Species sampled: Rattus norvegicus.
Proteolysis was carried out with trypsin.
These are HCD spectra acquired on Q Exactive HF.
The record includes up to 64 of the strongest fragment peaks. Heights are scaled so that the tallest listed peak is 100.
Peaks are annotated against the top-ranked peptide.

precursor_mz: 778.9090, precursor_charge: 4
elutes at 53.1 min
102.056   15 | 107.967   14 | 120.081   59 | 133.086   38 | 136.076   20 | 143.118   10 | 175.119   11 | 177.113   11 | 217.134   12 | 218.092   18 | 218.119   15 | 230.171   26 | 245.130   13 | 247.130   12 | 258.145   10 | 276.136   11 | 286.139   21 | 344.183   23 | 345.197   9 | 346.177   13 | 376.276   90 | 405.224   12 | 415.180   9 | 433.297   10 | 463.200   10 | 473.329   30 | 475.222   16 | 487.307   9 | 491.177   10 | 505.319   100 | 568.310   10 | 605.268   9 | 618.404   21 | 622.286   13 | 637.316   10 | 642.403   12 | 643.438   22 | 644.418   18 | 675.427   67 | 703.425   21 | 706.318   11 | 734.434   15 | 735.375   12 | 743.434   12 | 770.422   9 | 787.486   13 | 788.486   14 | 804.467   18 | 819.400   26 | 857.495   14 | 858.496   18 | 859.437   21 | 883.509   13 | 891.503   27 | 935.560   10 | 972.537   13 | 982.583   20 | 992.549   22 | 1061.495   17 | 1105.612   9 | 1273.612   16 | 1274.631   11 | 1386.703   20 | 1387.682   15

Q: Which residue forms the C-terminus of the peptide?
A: K, lysine.

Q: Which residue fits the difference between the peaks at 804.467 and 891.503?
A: Peak-to-peak difference 87.036; matches serine (S), residue mass 87.032.

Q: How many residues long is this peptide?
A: The peptide has 27 residues.

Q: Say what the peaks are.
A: imm. E 102.056, imm. F 120.081, internal PF-CO 217.134, cleaved tag 230.171, internal PF 245.130, a3 258.145, b3 286.139, internal PFT 346.177, y1 376.276, internal PGHI 405.224, b4 415.180, internal PFTE 475.222, y2-H2O 487.307, y2 505.319, internal PGSVNI 568.310, y3 618.404, internal PFTEF 622.286, b13 2+ 637.316, y4 675.427, b7 706.318, internal PFTEFL 735.375, y5 804.467, b8 819.400, y6 891.503, y7 992.549, b13 1273.612, b14 1386.703

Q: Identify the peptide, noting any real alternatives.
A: DGIEPGHIPGSVNIPFTEFLTSEGLEK[TMT6plex] - 99%